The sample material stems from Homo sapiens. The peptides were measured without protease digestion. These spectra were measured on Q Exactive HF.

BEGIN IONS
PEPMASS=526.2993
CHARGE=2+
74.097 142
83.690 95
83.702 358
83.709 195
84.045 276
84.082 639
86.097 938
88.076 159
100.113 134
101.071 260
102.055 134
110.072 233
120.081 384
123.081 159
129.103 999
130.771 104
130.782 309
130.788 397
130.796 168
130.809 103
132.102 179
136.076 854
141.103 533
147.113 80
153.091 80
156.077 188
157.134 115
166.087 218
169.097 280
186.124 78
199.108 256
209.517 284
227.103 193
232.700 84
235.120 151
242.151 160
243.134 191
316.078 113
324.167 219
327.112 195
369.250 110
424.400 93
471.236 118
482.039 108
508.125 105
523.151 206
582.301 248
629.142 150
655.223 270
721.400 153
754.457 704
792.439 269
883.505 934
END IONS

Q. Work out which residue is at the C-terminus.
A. Leucine or isoleucine, written L/I.

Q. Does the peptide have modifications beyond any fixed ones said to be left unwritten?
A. No, none to report.

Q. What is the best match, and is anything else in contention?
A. {"APEQRPLQL": 0.99}

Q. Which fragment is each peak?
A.
y1: 132.102
y6: 754.457
y7: 883.505
b2: 169.097
b5: 582.301
b7: 792.439
y2-H2O: 242.151
y2-NH3: 243.134
a2: 141.103
internal PEQRPL: 721.400
imm(E-H2O): 84.045
imm(L/I): 86.097
imm(Q): 101.071
imm(E): 102.055